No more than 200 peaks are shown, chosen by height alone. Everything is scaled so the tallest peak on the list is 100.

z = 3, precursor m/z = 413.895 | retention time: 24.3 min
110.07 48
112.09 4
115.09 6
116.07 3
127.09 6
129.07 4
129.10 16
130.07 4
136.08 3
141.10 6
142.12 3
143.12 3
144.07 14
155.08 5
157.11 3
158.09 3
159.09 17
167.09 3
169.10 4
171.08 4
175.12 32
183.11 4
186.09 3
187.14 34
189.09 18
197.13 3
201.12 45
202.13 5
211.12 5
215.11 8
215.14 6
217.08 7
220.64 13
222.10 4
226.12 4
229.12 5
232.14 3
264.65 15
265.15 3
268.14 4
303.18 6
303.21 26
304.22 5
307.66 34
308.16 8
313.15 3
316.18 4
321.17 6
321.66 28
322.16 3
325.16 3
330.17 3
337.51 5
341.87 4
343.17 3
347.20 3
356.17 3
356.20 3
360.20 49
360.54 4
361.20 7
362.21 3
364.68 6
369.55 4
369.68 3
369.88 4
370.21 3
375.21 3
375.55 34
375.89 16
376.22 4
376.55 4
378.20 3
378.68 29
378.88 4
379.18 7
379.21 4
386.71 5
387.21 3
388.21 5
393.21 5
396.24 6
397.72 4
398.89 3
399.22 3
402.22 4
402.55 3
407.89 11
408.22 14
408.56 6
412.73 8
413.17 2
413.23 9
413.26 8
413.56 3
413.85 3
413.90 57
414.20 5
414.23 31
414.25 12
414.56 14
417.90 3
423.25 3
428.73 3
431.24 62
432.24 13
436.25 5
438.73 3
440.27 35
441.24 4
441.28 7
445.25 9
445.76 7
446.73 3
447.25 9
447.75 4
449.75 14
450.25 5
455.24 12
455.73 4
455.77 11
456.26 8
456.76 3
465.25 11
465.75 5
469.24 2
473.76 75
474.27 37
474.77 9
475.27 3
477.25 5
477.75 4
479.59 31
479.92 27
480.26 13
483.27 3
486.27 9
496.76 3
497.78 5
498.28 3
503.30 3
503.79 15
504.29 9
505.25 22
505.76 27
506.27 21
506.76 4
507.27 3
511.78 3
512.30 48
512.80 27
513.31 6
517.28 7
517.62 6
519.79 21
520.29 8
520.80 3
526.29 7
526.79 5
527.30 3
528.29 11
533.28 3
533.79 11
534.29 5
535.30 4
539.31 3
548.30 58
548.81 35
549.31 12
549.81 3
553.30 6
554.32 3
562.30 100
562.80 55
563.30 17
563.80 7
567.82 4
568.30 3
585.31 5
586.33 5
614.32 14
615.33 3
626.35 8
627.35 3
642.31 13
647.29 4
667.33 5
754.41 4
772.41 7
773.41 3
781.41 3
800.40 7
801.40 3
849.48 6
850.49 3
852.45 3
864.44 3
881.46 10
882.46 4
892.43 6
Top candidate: DTLRQWHKR
Estimated confidence: 99%
Modifications: none | Monoisotopic mass: 1238.6632 Da | Intensity explained: 29% | Backbone bonds with an ion: 7 of 8 | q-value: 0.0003 | Organism: Homo sapiens | Measured neutral mass: 1238.663 Da | Stretches of unproven order: L3-R4
What each peak is:
prec+++: 413.90
y7++: 512.30
immonium H: 110.07
y3: 440.27
y8+++: 375.55
y1: 175.12
prec+++ isotope: 414.23
y7++ isotope: 512.80
y2: 303.21
a2: 189.09
immonium W: 159.09
y8+++ isotope: 375.89
y7-NH3++: 503.79
prec-NH3+++: 408.22
b5: 614.32
prec+++ 2nd isotope: 414.56
y3++: 220.64
prec-H2O+++: 407.89
b4: 486.27
y6-NH3++: 447.25
y7-NH3++ isotope: 504.29
y4: 626.35
a6: 772.41
b2: 217.08
y3 isotope: 441.28
b6: 800.40
prec-NH3+++ isotope: 408.56
y7++ 2nd isotope: 513.31
y2 isotope: 304.22
y8+++ 2nd isotope: 376.22
y8+++ 3rd isotope: 376.55
y6-NH3++ isotope: 447.75
immonium R-NH3: 112.09
y5: 754.41
y7+++: 341.87
y1-H2O: 157.11
b5 isotope: 615.33
y1-NH3: 158.09
b8++: 533.28
y3-NH3: 423.25
y8-NH3++: 554.32
y4 isotope: 627.35
b6 isotope: 801.40
a6 isotope: 773.41
b7++: 469.24

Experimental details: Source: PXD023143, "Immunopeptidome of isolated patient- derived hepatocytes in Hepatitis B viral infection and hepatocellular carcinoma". Species: Homo sapiens. Experimental condition: extract: HLA-I bound peptides (immunoprecipitation). The experiment did not involve protease digestion of the sample. Mass spectrometer: Orbitrap Fusion Lumos. Fragmentation method: HCD.